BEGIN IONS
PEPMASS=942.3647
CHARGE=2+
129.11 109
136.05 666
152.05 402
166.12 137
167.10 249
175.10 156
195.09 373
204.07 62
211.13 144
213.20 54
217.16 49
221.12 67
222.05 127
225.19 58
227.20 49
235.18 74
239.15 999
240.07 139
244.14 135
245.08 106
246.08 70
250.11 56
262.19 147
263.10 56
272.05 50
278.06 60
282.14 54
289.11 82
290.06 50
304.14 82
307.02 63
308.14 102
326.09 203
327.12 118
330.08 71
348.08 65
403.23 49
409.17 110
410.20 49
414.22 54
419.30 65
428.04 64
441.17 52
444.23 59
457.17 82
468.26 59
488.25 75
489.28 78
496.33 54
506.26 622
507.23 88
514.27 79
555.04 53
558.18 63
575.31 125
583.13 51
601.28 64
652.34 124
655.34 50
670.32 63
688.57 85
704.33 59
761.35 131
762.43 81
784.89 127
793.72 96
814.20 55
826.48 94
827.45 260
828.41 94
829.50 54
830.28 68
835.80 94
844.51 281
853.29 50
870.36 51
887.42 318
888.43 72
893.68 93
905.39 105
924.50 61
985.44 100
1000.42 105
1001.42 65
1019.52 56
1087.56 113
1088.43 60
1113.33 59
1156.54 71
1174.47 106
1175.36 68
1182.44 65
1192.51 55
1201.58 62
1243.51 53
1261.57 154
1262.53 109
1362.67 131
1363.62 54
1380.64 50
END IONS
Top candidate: THSTSSS(+79.97)IGSGES(+79.97)PFSR (prob. 0.65); else THSTSS(+79.97)SIGSGES(+79.97)PFSR (prob. 0.10); else THSTSSSIGS(+79.97)GES(+79.97)PFSR (prob. 0.10)
The peaks do not settle the modification site.
Protein match: Protein NDRG3 (Ndrg3, Q9QYF9) | Position in protein: 329-345
Fragment assignments (top candidate): 175.10 y1 | 211.13 a2 | 221.12 b2-18 | 222.05 b2-17 | 239.15 b2 | 244.14 y2-18 | 262.19 y2 | 308.14 b3-18 | 326.09 b3 | 409.17 y3 or b4-18 | 488.25 y4-18 | 489.28 y4-17 | 496.33 b5-18 | 506.26 y4 | 507.23 y4 isotope | 514.27 b5 | 575.31 y5-98 | 601.28 b6 | 655.34 y5-18 | 670.32 b7-98 | 704.33 y6-98 | 761.35 y7-98 | 762.43 y7-98 isotope | 853.29 a8 | 893.68 parent-98(2+) | 905.39 y9-98 | 985.44 y9-18 | 1113.33 b12-98

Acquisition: Organism: Mus musculus. Instrument | Orbitrap Fusion Lumos. Fragment m/z values are accurate only to about 0.5.